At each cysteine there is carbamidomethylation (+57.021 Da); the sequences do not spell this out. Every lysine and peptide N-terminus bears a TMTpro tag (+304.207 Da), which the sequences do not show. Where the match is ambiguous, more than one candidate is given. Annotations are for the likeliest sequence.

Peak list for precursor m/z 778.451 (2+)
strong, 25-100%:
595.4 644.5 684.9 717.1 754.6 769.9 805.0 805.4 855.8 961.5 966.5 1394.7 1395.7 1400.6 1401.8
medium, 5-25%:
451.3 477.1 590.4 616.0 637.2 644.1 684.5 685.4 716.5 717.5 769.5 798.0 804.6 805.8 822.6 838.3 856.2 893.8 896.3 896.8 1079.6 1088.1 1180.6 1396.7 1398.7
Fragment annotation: y1 = 451.3, y3 = 595.4, y5 = 838.3, y6 = 966.5, y7 = 1079.6, y8 = 1180.6, b3 = 590.4, b6 = 961.5, precursor-H2O++ = 769.5
Potential peptides: {"ATLQNESGK": 0.99}
Modified residues: only the fixed ones; Formula: C54[13C]14H116N14[15N]4O22; Bonds covered: 6 of 8; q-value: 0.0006; Order not shown by the fragments: N5-E6, S7-G8

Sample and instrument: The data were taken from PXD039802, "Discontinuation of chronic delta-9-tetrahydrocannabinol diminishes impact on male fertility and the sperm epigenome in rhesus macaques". Source species: Macaca mulatta. Sample details: run type: fraction series; material: seminal fluid; mixed conditions: pre-THC, moderate THC, heavy THC and post-discontinuation samples plus pooled reference. The peptides result from digestion with trypsin. Data acquired on Orbitrap Fusion. Low-resolution MS/MS; allow 0.5 m/z on fragment masses.